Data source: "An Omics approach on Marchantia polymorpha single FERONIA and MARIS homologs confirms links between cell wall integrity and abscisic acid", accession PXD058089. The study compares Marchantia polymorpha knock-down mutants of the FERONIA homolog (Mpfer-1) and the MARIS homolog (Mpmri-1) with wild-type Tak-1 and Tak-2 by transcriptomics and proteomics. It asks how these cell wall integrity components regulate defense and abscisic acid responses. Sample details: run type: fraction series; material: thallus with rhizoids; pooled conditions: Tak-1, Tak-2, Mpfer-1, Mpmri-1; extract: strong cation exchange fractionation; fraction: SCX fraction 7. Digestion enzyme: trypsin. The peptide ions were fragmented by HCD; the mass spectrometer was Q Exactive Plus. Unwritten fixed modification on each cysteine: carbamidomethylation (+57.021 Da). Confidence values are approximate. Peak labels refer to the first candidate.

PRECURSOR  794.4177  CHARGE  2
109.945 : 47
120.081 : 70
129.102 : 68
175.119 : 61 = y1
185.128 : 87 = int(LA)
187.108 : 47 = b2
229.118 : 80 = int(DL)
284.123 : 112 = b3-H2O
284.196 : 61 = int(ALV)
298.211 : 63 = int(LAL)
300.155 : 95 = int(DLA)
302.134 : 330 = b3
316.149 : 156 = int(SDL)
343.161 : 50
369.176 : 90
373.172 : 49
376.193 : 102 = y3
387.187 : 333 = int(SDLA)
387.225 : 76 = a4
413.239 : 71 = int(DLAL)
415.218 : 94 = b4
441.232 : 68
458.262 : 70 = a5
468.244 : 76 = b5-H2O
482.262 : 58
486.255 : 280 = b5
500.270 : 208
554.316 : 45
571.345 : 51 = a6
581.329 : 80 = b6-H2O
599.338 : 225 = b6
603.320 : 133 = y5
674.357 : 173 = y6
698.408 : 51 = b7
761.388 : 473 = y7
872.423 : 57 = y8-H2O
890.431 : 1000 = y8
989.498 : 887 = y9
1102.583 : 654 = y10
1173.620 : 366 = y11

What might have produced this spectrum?
  VSDLALVESANINSR (very strong)

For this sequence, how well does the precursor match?
The calculated m/z equals 794.4205; accordingly, the error equals -3.5 ppm.

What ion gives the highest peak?
m/z 890.431 is due to y8, that is, the last 8 residues (ESANINSR), charge 1+.

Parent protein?
Dirigent protein (AXG93_1546s1000, A0A176WGJ8), residues 174 to 188; it is shared, with other genes numbering 2.